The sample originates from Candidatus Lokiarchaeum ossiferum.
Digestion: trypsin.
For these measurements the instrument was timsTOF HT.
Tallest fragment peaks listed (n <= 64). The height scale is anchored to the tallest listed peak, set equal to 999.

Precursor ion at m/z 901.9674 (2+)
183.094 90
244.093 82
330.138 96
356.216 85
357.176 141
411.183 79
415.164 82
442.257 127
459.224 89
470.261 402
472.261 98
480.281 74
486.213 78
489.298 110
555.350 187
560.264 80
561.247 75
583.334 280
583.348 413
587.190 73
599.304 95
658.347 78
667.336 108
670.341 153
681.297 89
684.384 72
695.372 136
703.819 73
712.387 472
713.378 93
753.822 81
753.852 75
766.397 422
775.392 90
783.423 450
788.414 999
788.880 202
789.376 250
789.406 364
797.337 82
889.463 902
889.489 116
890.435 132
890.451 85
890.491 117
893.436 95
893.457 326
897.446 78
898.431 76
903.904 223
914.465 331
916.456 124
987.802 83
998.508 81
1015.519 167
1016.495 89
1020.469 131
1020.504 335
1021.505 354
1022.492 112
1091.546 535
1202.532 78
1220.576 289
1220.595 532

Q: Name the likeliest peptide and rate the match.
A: IIENIEAMTPSDLGTAK, 99%

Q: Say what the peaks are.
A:
mz,ion
489.30,y5
788.41,y8 +PSD
889.46,y9 +T
1020.50,y10 +M
1091.55,y11 +A
1220.58,y12 +E
667.34,y13^2+ +I
788.88,y15^2+ +EN
356.22,b3 +IIE
470.26,b4 +N
583.35,b5 +I
712.39,b6 +E
783.42,b7 +A
914.47,b8 +M
1015.52,b9 +T
766.40,b7-17
897.45,b8-17
555.35,a5
893.46,parent-17^2+
244.09,int(EN)
357.18,int(IEN)
789.38,y15^2+ M+1
1021.51,y10 M+1

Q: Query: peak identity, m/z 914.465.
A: For m/z 914.465, the assignment is b8: the first 8 residues (IIENIEAM), charge 1+.

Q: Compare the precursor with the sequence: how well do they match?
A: The computed m/z is 901.9639; the error is therefore +3.9 ppm.

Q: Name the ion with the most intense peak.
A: Peak m/z 788.414 -> y8: the last 8 residues (PSDLGTAK), charge 1+.